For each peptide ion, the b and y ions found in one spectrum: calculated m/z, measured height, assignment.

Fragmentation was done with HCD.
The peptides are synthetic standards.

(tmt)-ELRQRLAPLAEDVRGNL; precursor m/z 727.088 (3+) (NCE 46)
132.102 80 y1
314.703 110 b3(2+)
359.213 380 b1
456.782 100 b5(2+)
472.297 250 b2
548.843 50 b7(2+)
558.336 999 y5
628.398 100 b3
653.911 110 b9(2+)
673.363 130 y6
753.951 110 b11(2+)
756.457 120 b4
811.465 330 b12(2+)
860.999 50 b13(2+)
873.442 110 y8
1083.579 140 y10
1154.616 90 y11
1267.700 50 y12

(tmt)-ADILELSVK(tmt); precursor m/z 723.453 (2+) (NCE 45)
301.207 130 b1
376.276 350 y1
416.234 999 b2
475.344 110 y2
529.318 350 b3
562.376 200 y3
642.402 280 b4
675.460 130 y4
771.445 430 b5
804.503 80 y5
884.529 120 b6
917.587 70 y6
971.561 80 b7
1030.671 40 y7
1145.698 20 y8

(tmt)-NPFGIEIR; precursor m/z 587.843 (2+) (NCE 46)
175.119 959 y1
288.203 889 y2
344.213 999 b1
416.240 20 y7(2+)
417.246 60 y3
441.266 130 b2
530.330 30 y4
587.351 150 y5
588.334 250 b3
645.356 789 b4
734.420 100 y6
758.440 160 b5
831.472 300 y7
887.482 80 b6

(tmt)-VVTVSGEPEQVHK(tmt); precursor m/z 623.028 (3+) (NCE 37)
257.171 440 y2(2+)
306.705 60 y3(2+)
329.239 220 b1
370.734 40 y4(2+)
376.276 659 y1
428.307 230 b2
435.256 40 y5(2+)
483.782 250 y6(2+)
513.335 999 y2
529.355 350 b3
612.403 320 y3
620.330 10 y9(2+)
628.423 280 b4
715.455 200 b5
740.462 100 y4
772.477 260 b6
869.504 60 y5
901.519 729 b7
966.557 120 y6
998.572 10 b8
1127.615 90 b9
1239.653 20 y9
1255.673 40 b10
1354.742 10 b11

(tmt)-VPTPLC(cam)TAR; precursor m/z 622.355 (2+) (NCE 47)
175.119 839 y1
246.156 180 y2
329.239 999 b1
347.204 170 y3
426.291 60 b2
507.234 190 y4
527.339 609 b3
620.318 100 y5
717.371 300 y6
737.476 100 b5
818.419 40 y7
915.472 599 y8

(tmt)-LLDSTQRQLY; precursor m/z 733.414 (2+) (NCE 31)
182.081 70 y1
295.165 60 y2
343.254 390 b1
423.224 20 y3
456.338 180 b2
522.306 360 b7(2+)
562.291 50 y9(2+)
571.365 919 b3
579.325 50 y4
586.335 220 b8(2+)
642.877 310 b9(2+)
658.397 130 b4
707.383 50 y5
759.445 210 b5
808.431 60 y6
887.504 190 b6
895.463 999 y7
1010.490 230 y8
1043.605 40 b7
1123.574 380 y9

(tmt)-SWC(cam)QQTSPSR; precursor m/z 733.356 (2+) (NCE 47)
175.119 809 y1
262.151 60 y2
317.202 999 b1
359.204 430 y3
446.236 240 y4
503.282 480 b2
547.283 120 y5
663.312 410 b3
675.342 80 y6
791.371 210 b4
803.401 60 y7
919.429 120 b5
963.431 50 y8
1020.477 20 b6
1149.511 20 y9
1291.594 20 b9

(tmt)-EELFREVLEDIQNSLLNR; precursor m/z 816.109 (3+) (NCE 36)
175.119 370 y1
289.162 80 y2
359.213 80 b1
402.246 100 y3
452.758 140 b5(2+)
488.255 150 b2
566.814 130 b7(2+)
601.339 100 b3
602.362 150 y5
687.877 170 b9(2+)
716.405 140 y6
745.390 999 b10(2+)
801.932 210 b11(2+)
844.464 160 y7
865.962 260 b12(2+)
922.983 80 b13(2+)
923.495 210 y15(2+)
957.548 539 y8
966.499 80 b14(2+)
980.037 110 y16(2+)
1044.558 100 y17(2+)
1072.575 190 y9
1201.617 150 y10
1314.701 90 y11
1489.774 80 b10

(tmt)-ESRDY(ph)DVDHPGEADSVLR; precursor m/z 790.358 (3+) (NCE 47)
175.119 999 y1
288.203 110 y2
301.677 70 b3(2+)
359.213 180 b1
387.271 50 y3
446.245 80 b2
474.303 769 y4
538.218 370 b6(2+)
589.330 70 y5
602.346 70 b3
645.266 260 b8(2+)
660.367 130 y6
717.373 50 b4
789.410 40 y7
846.432 210 y8
943.484 250 y9
962.415 40 y16(2+)
1075.429 80 b6
1080.543 50 y10

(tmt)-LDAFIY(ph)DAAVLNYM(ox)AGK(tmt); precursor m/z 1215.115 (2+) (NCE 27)
343.254 200 b1
376.276 250 y1
433.297 310 y2
458.281 999 b2
504.334 230 y3
529.318 430 b3
651.370 190 y4
676.387 370 b4
789.471 440 b5
814.433 240 y5
928.476 410 y6
1032.500 170 b6
1041.560 669 y7
1140.628 300 y8
1147.527 799 b7
1211.666 210 y9
1218.565 90 b8
1282.703 500 y10
1289.602 320 b9
1388.670 509 b10
1397.730 100 y11
1501.754 240 b11
1640.759 150 y12
1753.843 110 y13
1900.912 120 y14
1971.949 170 y15

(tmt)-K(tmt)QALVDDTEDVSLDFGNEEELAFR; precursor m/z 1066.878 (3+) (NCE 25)
175.119 127 y1
294.218 32 b1(2+)
322.187 190 y2
358.247 32 b2(2+)
393.224 206 y3
393.766 48 b3(2+)
450.308 79 b4(2+)
499.842 206 b5(2+)
506.309 143 y4
557.355 460 b6(2+)
606.288 16 y10(2+)
614.869 507 b7(2+)
635.351 95 y5
665.393 95 b8(2+)
715.487 16 b2
729.914 301 b9(2+)
763.860 32 y13(2+)
764.394 95 y6
786.524 16 b3
787.427 999 b10(2+)
836.962 999 b11(2+)
880.478 523 b12(2+)
893.436 79 y7
899.608 32 b4
937.020 285 b13(2+)
994.533 666 b14(2+)
998.676 48 b5
1007.479 143 y8
1064.501 428 y9
1096.578 111 b16(2+)
1113.703 32 b6
1153.599 48 b17(2+)
1211.569 460 y10
1218.121 63 b18(2+)
1228.730 48 b7
1282.642 32 b19(2+)
1326.596 491 y11
1403.705 32 b21(2+)
1439.680 254 y12
1458.820 32 b9
1526.712 333 y13
1573.847 32 b10
1625.781 79 y14
1740.807 32 y15

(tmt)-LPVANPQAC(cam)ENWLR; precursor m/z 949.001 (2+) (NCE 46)
175.119 589 y1
288.203 130 y2
343.254 999 b1
440.307 210 b2
474.282 100 y3
539.375 240 b3
588.325 210 y4
610.413 190 b4
717.368 50 y5
724.456 200 b5
877.398 40 y6
948.436 70 y7
1076.494 20 y8
1173.547 100 y9
1287.590 10 y10
1358.627 20 y11
1554.748 30 y13